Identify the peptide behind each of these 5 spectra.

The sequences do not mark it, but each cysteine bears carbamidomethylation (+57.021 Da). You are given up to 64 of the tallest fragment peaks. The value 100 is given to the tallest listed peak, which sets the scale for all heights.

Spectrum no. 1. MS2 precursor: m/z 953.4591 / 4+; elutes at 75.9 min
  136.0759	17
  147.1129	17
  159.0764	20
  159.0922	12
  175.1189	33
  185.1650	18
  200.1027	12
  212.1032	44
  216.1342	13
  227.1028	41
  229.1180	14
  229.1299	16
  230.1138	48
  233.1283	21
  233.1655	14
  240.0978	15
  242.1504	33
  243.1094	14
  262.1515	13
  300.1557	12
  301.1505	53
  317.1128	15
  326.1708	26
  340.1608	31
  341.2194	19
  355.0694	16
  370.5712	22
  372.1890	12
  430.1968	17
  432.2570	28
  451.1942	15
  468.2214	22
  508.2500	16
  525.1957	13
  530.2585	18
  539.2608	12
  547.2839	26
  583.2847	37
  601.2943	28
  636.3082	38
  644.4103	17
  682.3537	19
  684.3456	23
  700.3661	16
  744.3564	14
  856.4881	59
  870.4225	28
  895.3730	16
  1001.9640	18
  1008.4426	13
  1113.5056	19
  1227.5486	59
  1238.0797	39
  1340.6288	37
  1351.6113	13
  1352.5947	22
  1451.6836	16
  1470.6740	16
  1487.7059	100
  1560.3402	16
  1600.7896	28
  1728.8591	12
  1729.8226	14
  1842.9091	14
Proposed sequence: SAAATQAVPAPNQQPEVFCNQIFINNEWHDAVSR at M+1 90%
Molecular formula: C166H249N49O53S
Organism: Homo sapiens
Neutral mass: 3809.807 Da (M+1 peak)
Ions assigned:
159.0764: b2+
159.0922: imm W
175.1189: y1+
200.1027: internal-QA
212.1032: b3-H2O+
227.1028: internal-PE
229.1180: internal-EV
230.1138: b3+
242.1504: internal-QI
243.1094: internal-NQ
262.1515: y2+
301.1505: b4+
326.1708: internal-PEV
340.1608: internal-PNQ
372.1890: internal-AATQ
432.2570: y4+
468.2214: internal-PNQQ
508.2500: internal-PAPNQ
530.2585: b6+
547.2839: y5+
583.2847: b7-H2O+
601.2943: b7+
636.3082: internal-PAPNQQ
682.3537: b8-H2O+
684.3456: y6+
700.3661: b8+
744.3564: y12++
870.4225: y7+
1001.9640: y16++
1113.5056: y9+
1227.5486: y10+
1238.0797: y20++
1340.6288: y11+
1470.6740: y12-NH3+
1487.7059: y12+
1600.7896: y13+
1728.8591: y14+

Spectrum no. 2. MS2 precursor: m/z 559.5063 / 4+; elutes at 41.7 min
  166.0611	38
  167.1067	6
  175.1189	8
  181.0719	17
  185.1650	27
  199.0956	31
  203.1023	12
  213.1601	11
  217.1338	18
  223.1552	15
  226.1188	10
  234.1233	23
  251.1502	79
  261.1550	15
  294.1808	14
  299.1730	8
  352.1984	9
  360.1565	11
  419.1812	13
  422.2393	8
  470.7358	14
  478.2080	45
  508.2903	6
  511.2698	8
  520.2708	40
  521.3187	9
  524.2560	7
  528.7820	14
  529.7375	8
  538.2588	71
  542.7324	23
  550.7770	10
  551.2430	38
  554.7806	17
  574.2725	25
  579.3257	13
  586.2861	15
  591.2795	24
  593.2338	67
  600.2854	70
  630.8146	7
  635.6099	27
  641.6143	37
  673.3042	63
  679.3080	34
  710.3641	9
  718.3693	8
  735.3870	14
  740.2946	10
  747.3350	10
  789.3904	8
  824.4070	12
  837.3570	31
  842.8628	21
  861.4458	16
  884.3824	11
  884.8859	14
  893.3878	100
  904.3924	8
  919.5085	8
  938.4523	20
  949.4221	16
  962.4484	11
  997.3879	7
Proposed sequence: [Carbamyl]-RIHTGDRPYVCPFDGCNK 90%
Molecular formula: C94H143N31O29S2
Mass error: -6.6 ppm
Organism: Homo sapiens
Neutral mass: 2233.996 Da
Ions assigned:
261.1550: y2+
352.1984: internal-IHT
360.1565: internal-PFD
419.1812: y7++
478.2080: y4+
593.2338: y5+
641.6143: y16+++
679.3080: y17+++
837.3570: y7+
842.8628: y14++
861.4458: b7-H2O+
884.3824: y15-H2O++
884.8859: y15-H2O++ isotope
893.3878: y15++
997.3879: y8+

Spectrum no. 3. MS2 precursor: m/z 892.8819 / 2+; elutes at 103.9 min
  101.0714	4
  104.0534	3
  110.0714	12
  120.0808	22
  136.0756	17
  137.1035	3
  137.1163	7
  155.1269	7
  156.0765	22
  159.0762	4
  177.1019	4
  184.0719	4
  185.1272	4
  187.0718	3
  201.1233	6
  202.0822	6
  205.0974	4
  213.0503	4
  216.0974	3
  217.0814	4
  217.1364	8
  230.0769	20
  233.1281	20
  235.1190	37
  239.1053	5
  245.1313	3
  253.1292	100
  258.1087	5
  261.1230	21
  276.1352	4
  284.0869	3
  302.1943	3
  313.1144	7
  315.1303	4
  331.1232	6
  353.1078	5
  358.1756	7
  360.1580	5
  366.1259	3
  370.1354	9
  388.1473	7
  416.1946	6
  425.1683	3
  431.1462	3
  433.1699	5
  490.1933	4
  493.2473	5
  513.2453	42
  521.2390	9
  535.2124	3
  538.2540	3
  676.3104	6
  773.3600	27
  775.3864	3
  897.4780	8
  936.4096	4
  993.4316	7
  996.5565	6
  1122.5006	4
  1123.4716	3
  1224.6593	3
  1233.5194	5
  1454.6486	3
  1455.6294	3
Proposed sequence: NDTGFQEGYPYPYPH 99%
Molecular formula: C83H105N19O26
Mass error: +0.8 ppm
Organism: Homo sapiens
Neutral mass: 1783.749 Da
Ions assigned:
101.0714: imm Q
110.0714: imm H
120.0808: imm F
136.0756: imm Y
156.0765: y1+
159.0762: internal-TG
177.1019: internal-GF-CO
187.0718: internal-EG
202.0822: a2+
205.0974: internal-GF
213.0503: b2-NH3+
217.0814: internal-DT
230.0769: b2+
233.1281: internal-YP-CO
235.1190: y2-H2O+
253.1292: y2+
258.1087: internal-QE
261.1230: internal-YP
276.1352: internal-FQ
313.1144: b3-H2O+
315.1303: internal-QEG
331.1232: b3+
358.1756: internal-PYP
370.1354: b4-H2O+
388.1473: b4+
416.1946: y3+
513.2453: y4+
521.2390: internal-YPYP
535.2124: b5+
676.3104: y5+
773.3600: y6+
936.4096: y7+
993.4316: y8+
1122.5006: y9+
1233.5194: y10-NH3+
1454.6486: y12+

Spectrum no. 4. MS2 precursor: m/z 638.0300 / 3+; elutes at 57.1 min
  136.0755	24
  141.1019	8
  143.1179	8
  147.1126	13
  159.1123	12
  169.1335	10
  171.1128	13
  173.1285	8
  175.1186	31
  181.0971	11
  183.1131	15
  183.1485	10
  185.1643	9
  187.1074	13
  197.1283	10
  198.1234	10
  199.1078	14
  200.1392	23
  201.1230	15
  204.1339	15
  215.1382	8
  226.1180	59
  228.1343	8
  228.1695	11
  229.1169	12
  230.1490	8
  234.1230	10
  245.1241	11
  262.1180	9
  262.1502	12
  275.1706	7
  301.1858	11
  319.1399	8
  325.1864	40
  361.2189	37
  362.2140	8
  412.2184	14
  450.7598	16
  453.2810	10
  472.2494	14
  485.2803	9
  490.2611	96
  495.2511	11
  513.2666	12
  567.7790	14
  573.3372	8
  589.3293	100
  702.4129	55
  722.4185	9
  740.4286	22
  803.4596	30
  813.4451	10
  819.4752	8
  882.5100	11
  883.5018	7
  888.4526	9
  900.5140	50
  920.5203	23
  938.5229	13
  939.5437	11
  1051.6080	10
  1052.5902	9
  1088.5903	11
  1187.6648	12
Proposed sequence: [Carbamyl]-TKKVPQVSTPTLVEVSR 90%
Molecular formula: C83H146N24O27
Mass error: -5.6 ppm
Organism: Homo sapiens
Neutral mass: 1911.068 Da
Ions assigned:
159.1123: internal-VS-CO
169.1335: internal-VP-CO
171.1128: internal-TP-CO
175.1186: y1+
181.0971: internal-TP-H2O
187.1074: internal-VS
197.1283: internal-VP
198.1234: internal-PQ-CO
199.1078: internal-TP
200.1392: internal-QV-CO
201.1230: internal-VE-CO
215.1382: internal-TL
226.1180: internal-PQ
228.1343: internal-QV
228.1695: internal-KV
229.1169: internal-VE
245.1241: y2-NH3+
262.1502: y2+
325.1864: internal-VPQ
361.2189: y3+
412.2184: internal-PQVS
450.7598: y8++
453.2810: internal-KVPQ
472.2494: y4-H2O+
490.2611: y4+
513.2666: internal-PQVST
589.3293: y5+
702.4129: y6+
803.4596: y7+
882.5100: y8-H2O+
900.5140: y8+
1088.5903: y10+
1187.6648: y11+

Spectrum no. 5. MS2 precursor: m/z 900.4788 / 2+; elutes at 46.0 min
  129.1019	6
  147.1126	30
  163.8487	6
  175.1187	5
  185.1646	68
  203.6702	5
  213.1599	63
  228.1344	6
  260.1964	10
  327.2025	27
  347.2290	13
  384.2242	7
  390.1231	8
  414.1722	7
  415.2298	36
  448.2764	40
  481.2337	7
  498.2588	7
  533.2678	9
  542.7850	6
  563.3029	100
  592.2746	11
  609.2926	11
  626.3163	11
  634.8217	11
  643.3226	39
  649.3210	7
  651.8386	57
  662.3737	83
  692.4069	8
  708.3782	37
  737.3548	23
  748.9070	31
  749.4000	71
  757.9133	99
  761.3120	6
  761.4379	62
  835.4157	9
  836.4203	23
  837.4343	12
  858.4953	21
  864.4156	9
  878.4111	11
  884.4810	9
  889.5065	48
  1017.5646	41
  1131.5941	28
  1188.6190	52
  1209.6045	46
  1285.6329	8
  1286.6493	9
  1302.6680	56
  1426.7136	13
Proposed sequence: [Acetyl]-SRVLNGNQQVVDTSLK 90%
Molecular formula: C75H130N24O27
Mass error: -5.9 ppm
Organism: Homo sapiens
Neutral mass: 1798.943 Da
Ions assigned:
129.1019: y1-H2O+
147.1126: y1+
185.1646: internal-VL-CO
213.1599: internal-VL
228.1344: internal-LN
260.1964: y2+
327.2025: internal-VLN
347.2290: y3+
384.2242: internal-VLNG
414.1722: internal-NGNQ
448.2764: y4+
563.3029: y5+
643.3226: y12-NH3++
651.8386: y12++
662.3737: y6+
708.3782: y13++
748.9070: y14-H2O++
749.4000: y14-NH3++
757.9133: y14++
761.4379: y7+
889.5065: y8+
1017.5646: y9+
1131.5941: y10+
1188.6190: y11+
1285.6329: y12-NH3+
1302.6680: y12+

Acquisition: Sample: Homo sapiens. Fragmentation | HCD.